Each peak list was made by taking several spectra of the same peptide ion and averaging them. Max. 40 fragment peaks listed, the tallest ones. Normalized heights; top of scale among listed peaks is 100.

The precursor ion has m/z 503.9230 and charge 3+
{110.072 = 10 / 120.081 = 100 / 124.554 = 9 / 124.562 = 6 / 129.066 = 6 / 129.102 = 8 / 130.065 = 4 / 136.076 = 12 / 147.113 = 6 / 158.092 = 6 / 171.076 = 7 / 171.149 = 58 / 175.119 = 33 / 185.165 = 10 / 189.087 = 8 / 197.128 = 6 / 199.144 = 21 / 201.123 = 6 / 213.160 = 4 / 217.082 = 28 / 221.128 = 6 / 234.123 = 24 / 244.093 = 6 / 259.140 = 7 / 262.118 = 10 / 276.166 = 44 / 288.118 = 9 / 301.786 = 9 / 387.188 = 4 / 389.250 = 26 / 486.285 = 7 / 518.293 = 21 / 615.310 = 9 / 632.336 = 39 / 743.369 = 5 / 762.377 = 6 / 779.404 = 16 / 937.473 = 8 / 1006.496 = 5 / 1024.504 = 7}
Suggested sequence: VVTDASGTFNEITR
Estimated probability: 99%
Next best: none found
Molecular formula: C64H104N18O24; Calculated mass: 1508.7471 Da; Bonds covered: 9 of 13; Protein: Probable hydrolase YcaC (ycaC, P21367); Position in protein: 135-148; Species: Escherichia coli; Stretches of unproven order: T3-A5, G7-T8
Explained peaks:
m/z 120.081: Imm-F
m/z 158.092: y(1)-NH3
m/z 171.149: a(2)
m/z 175.119: y(1)
m/z 189.087: int TD-CO
m/z 199.144: b(2)
m/z 201.123: int VT
m/z 217.082: int TD
m/z 234.123: int FN-CO
m/z 244.093: int NE
m/z 259.140: y(2)-NH3
m/z 262.118: int FN
m/z 276.166: y(2)
m/z 288.118: int TDA
m/z 387.188: int VTDA
m/z 389.250: y(3)
m/z 518.293: y(4)
m/z 615.310: y(5)-NH3
m/z 632.336: y(5)
m/z 762.377: y(6)-NH3
m/z 779.404: y(6)
m/z 937.473: y(8)
m/z 1006.496: y(9)-H2O
m/z 1024.504: y(9)

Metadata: Organism: Escherichia coli. The fragmentation method was HCD.